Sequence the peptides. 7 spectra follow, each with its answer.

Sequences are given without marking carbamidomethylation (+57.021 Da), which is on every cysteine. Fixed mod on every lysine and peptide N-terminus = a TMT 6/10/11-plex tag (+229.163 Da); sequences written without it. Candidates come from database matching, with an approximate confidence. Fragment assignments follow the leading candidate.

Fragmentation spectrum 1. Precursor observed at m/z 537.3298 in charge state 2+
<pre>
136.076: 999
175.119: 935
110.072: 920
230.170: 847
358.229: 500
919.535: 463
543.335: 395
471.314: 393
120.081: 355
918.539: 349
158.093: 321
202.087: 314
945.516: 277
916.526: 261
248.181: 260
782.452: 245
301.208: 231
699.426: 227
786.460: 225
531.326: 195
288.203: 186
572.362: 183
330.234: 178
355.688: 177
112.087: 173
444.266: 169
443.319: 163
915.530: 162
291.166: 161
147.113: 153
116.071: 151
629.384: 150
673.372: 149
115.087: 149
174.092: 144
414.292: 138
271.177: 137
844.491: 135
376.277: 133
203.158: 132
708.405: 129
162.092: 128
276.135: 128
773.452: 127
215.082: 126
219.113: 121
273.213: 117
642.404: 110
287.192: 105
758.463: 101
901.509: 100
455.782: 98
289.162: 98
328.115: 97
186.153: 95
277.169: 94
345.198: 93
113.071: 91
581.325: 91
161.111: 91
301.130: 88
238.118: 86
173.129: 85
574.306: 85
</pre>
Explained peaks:
y1 175.119
whole tag 230.170
b3 543.335
y1-NH3 158.093
b1 301.208
b5 699.426
b6 786.460
y5 531.326
y2 288.203
R-NH3 immonium 112.087
b2 414.292
y2-NH3 271.177
y7 773.452
a1 273.213
b4 642.404
a6 758.463
Rank 1: AIEVGSLR (high)
Chemical formula: C44[13C]4H85N12[15N]O14
Matched intensity: 31%
Bonds covered: 7 of 7
Residues the ladder does not order: none

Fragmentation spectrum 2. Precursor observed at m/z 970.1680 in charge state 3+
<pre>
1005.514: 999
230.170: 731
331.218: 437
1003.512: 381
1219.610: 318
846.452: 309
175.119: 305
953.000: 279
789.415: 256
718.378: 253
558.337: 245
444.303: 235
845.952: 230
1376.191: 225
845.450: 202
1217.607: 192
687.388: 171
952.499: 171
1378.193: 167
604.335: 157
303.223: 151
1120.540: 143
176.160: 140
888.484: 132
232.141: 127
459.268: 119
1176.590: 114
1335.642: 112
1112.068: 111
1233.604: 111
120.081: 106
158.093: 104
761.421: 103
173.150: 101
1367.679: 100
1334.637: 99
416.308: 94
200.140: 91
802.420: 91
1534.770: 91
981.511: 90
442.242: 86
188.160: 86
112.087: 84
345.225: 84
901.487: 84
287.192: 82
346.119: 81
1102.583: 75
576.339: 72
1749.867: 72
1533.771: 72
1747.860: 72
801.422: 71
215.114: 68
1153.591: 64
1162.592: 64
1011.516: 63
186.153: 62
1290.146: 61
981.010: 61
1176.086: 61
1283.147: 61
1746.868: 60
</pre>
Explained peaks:
y9 1005.514
whole tag 230.170
b1 331.218
b7 1003.512
y11 1219.610
y13^2 846.452
y1 175.119
b13^2 isotope 953.000
b5 789.415
b4 718.378
y5 558.337
b2 444.303
b11^2 isotope 845.952
b11^2 845.450
b9 1217.607
internal DVDK 687.388
b13^2 952.499
b3 604.335
a1 303.223
y10 1120.540
b6 888.484
y2 232.141
y4 459.268
b17^2 isotope 1176.590
y12 isotope 1335.642
F immonium 120.081
y1-NH3 158.093
a5 761.421
y12 1334.637
a2 416.308
b14^2 isotope 981.511
y4-NH3 442.242
R-NH3 immonium 112.087
y3 345.225
internal CNA 346.119
b8 1102.583
a3 576.339
y7 801.422
y2-NH3 215.114
b14^2 981.010
b17^2 1176.086
Rank 1: TICNAVDVDKDVDGFNEVNIGR (high)
Chemical formula: C118[13C]8H204N32[15N]2O42S
Matched intensity: 79%
Bonds covered: 20 of 21
Protein match: Bifunctional methylenetetrahydrofolate dehydrogenase/cyclohydrolase, mitochondrial (Nmdmc, Q04448)
Residues: 114-135
Protein's organism: Drosophila melanogaster
Residues the ladder does not order: N16-E17

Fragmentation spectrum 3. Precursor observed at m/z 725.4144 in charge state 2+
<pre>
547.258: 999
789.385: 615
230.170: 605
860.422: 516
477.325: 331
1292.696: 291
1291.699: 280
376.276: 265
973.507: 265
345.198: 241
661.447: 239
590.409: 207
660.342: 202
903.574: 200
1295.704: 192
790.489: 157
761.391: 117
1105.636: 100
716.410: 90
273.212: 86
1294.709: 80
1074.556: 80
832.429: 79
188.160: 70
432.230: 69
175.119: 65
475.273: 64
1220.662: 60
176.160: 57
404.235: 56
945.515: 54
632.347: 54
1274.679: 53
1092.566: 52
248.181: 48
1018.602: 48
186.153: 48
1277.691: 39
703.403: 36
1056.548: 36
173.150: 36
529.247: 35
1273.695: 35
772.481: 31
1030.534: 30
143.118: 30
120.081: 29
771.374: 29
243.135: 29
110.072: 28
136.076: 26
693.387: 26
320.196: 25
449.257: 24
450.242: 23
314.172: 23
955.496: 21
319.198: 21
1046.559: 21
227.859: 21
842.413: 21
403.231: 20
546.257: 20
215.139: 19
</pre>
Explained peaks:
b3 547.258
b5 789.385
whole tag 230.170
b6 860.422
y2 477.325
y1 376.276
b7 973.507
b1 345.198
y4 661.447
y3 590.409
b4 660.342
y6 903.574
y5 790.489
a5 761.391
y8 1105.636
precursor-H2O^2 716.410
b8 1074.556
a6 832.429
b2 432.230
a2 404.235
a7 945.515
a4 632.347
y7 1018.602
b8-H2O 1056.548
b3-H2O 529.247
y5-H2O 772.481
b5-H2O 771.374
internal IE 243.135
internal IEA 314.172
b7-H2O 955.496
a8 1046.559
b6-H2O 842.413
internal LT 215.139
Rank 1: DSDIEALTK (high)
Chemical formula: C57[13C]8H110N12[15N]2O22
Matched intensity: 75%
Bonds covered: 8 of 8
Protein match: Large ribosomal subunit protein bL28m (mRpL28, Q9VMX0)
Residues: 273-281
Protein's organism: Drosophila melanogaster
Residues the ladder does not order: none

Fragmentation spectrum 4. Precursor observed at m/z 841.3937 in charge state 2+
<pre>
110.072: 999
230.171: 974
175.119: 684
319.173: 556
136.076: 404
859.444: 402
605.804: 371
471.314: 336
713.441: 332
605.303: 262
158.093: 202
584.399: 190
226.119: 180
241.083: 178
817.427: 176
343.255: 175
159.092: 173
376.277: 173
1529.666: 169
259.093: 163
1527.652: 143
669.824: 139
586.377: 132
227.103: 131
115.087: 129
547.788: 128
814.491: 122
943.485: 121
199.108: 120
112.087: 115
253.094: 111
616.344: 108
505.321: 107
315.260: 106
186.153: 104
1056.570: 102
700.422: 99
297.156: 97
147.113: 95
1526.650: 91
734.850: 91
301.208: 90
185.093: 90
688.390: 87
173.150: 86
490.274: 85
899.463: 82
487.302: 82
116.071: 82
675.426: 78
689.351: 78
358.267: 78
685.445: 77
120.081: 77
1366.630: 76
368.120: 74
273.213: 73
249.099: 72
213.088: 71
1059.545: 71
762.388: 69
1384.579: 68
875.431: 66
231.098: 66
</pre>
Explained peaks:
whole tag 230.171
y1 175.119
y3 319.173
y1-NH3 158.093
W immonium 159.092
R-NH3 immonium 112.087
b1 301.208
a1 273.213
Rank 1: AGENSWTCLDGSR (fairly high)
Chemical formula: C66[13C]4H109N20[15N]O25S
Matched intensity: 25%
Bonds covered: 3 of 12
Protein match: Glucosidase 2 subunit beta (GCS2beta, Q9VJD1)
Residues: 47-59
Protein's organism: Drosophila melanogaster
Residues the ladder does not order: G2-D10, G11-S12

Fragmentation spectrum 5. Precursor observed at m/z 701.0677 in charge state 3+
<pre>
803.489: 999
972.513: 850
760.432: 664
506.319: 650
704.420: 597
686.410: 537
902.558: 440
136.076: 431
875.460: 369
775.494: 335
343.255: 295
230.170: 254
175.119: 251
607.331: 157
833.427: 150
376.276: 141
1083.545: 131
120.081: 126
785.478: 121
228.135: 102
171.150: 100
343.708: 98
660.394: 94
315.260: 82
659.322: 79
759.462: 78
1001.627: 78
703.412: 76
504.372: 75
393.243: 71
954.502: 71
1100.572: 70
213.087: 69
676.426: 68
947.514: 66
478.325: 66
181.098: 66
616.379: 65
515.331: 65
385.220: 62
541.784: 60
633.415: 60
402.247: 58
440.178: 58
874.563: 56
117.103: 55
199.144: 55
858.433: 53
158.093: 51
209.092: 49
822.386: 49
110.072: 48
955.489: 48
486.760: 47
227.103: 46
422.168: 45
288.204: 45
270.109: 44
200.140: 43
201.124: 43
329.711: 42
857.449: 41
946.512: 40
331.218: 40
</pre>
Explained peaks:
b5 803.489
y9 972.513
y7 760.432
b2 506.319
b4 704.420
b4-H2O 686.410
b6 902.558
Y immonium 136.076
y8 875.460
a5 775.494
b1 343.255
whole tag 230.170
y1 175.119
y10-NH3 1083.545
b5-H2O 785.478
internal VQ 228.135
internal VV-CO 171.150
a1 315.260
b7 1001.627
y6 703.412
y9-H2O 954.502
y10 1100.572
internal PD 213.087
a4 676.426
a2 478.325
y5 616.379
y4 515.331
y3-NH3 385.220
y10-H2O^2 541.784
y3 402.247
a6 874.563
internal VV 199.144
y8-NH3 858.433
y1-NH3 158.093
y9-NH3 955.489
y9^2 486.760
y2 288.204
internal PDG 270.109
internal VQ-CO 200.140
internal TV 201.124
y8-H2O 857.449
Rank 1: LYPTVVVQPDGSTINIR (high)
Chemical formula: C92[13C]4H158N23[15N]O28
Matched intensity: 83%
Bonds covered: 15 of 16
Residues the ladder does not order: P3-T4

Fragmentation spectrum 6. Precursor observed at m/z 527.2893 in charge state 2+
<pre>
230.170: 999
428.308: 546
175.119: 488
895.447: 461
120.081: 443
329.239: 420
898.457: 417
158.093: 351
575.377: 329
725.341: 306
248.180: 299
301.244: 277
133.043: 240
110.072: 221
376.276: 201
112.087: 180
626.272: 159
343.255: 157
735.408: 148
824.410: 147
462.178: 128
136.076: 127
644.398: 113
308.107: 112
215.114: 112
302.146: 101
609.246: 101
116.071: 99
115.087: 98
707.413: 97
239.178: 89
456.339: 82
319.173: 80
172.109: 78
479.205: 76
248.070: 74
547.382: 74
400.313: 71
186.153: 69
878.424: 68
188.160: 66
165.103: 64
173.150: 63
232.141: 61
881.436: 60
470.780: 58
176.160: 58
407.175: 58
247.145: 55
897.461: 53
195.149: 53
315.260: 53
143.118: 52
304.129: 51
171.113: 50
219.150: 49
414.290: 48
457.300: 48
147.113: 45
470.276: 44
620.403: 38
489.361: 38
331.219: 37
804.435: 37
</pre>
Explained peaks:
whole tag 230.170
b2 428.308
y1 175.119
F immonium 120.081
b1 329.239
y1-NH3 158.093
b3 575.377
y6 725.341
a1 301.244
C(cam) immonium 133.043
R-NH3 immonium 112.087
y5 626.272
b4 735.408
y4-NH3 462.178
internal FC 308.107
y2-NH3 215.114
y3-NH3 302.146
y5-NH3 609.246
a4 707.413
y3 319.173
y4 479.205
internal CS 248.070
a3 547.382
a2 400.313
y2 232.141
internal VFC 407.175
internal VF 247.145
internal VF-CO 219.150
b5-H2O 804.435
Rank 1: VVFCSGR (high)
Chemical formula: C43[13C]4H77N12[15N]O12S
Matched intensity: 62%
Bonds covered: 6 of 6
Protein match: 2-oxoglutarate dehydrogenase, mitochondrial (Ogdh1, A8JNU6)
Residues: 893-899
Protein's organism: Drosophila melanogaster
Residues the ladder does not order: none

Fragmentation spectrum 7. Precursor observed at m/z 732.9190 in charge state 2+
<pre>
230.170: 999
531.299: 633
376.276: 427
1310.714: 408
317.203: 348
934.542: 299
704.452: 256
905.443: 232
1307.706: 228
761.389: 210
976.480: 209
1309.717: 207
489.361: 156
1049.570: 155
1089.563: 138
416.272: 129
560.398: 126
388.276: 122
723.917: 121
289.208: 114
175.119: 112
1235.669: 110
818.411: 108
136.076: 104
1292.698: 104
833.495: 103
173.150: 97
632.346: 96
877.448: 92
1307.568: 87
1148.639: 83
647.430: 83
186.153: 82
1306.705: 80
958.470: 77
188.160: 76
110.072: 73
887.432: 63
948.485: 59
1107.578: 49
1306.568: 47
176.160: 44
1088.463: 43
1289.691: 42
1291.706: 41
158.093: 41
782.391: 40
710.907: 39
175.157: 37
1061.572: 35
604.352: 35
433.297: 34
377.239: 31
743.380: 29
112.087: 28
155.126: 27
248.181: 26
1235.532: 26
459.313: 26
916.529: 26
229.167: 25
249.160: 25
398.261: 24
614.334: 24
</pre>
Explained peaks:
whole tag 230.170
b3 531.299
y1 376.276
b1 317.203
y7 934.542
y5 704.452
b7 905.443
b5 761.389
b8 976.480
y2 489.361
y8 1049.570
b9 1089.563
b2 416.272
y3 560.398
a2 388.276
precursor-H2O^2 723.917
a1 289.208
b6 818.411
y6 833.495
b4 632.346
a7 877.448
y9 1148.639
y4 647.430
b8-H2O 958.470
b7-H2O 887.432
a8 948.485
a9 1061.572
a4 604.352
b5-H2O 743.380
y7-H2O 916.529
b2-H2O 398.261
b4-H2O 614.334
Rank 1: SVDTEGSALK (high)
Chemical formula: C57[13C]8H111N13[15N]2O22
Matched intensity: 70%
Bonds covered: 9 of 9
Protein match: RNA cytidine acetyltransferase (l(1)G0020, Q9W3C1)
Residues: 768-777
Protein's organism: Drosophila melanogaster
Residues the ladder does not order: none

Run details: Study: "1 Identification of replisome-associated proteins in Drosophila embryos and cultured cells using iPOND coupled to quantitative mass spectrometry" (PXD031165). The sample analysed here came from Drosophila melanogaster. iPOND (isolation of proteins on nascent DNA) coupled to TMT quantitative proteomics was used to identify replication fork-associated proteins in post-MZT Drosophila embryos and cultured S2 cells. EdU pulse-labelled samples were compared with thymidine chase controls across biological replicates multiplexed in one TMT experiment per system. Conditions of this sample: extract: iPOND streptavidin pull-down of EdU-labelled nascent chromatin; multiplexed conditions: EdU pulse and thymidine chase replicates. Peptides were generated by digestion with trypsin. Fragmentation type: HCD.